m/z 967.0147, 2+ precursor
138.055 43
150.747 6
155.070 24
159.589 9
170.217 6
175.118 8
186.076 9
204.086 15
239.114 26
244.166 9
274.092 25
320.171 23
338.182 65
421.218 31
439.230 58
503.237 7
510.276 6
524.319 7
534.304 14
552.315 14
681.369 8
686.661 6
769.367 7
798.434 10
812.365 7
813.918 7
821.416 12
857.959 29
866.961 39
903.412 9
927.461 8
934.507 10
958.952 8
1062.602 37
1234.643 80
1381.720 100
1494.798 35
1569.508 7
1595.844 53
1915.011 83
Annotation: nothing assigned
Peptide candidates: not identified

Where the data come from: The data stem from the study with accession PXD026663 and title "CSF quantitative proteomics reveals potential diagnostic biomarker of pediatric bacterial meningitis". Species sampled: Homo sapiens. Label-free proteomics of cerebrospinal fluid from children with bacterial meningitis, viral meningitis and non-infected hospital controls. The aim is to find proteins that distinguish bacterial meningitis from the other groups as diagnostic biomarkers. For digestion, trypsin was used. Recorded on Q Exactive. Charge deconvolution was applied to those fragments whose charge was readable.